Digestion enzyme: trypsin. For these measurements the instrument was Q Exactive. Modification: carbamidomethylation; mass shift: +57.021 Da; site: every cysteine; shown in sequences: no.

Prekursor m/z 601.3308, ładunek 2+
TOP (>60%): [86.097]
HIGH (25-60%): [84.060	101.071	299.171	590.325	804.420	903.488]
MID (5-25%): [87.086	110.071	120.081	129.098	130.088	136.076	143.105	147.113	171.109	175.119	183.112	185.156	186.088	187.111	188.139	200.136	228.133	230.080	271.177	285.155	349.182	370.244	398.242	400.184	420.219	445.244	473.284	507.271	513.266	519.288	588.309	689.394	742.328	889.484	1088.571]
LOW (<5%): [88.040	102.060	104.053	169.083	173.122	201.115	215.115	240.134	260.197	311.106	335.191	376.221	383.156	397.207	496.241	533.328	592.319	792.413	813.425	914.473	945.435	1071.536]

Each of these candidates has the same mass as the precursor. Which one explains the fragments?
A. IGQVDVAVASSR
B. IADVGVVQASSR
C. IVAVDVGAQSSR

The answer is IGQVDVAVASSR, option A. b and y ion matches: 12 for A, 4 for B and 3 for C.

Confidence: 0.99
What each peak is: Imm-L/I at 86.097 | Imm-D at 88.040 | Imm-Q at 101.071 | y1 at 175.119 | int(GQ) at 186.088 | int(QV) at 228.133 | a3 at 271.177 | int(GQV) at 285.155 | b3 at 299.171 | y3 at 349.182 | a4 at 370.244 | b4 at 398.242 | int(GQVD) at 400.184 | y4 at 420.219 | b5-NH3 at 496.241 | y10-H2O^2 at 507.271 | b5 at 513.266 | y5 at 519.288 | y6 at 590.325 | precursor-H2O^2 at 592.319 | y7 at 689.394 | y8 at 804.420 | y9 at 903.488 | y11-NH3 at 1071.536 | y11 at 1088.571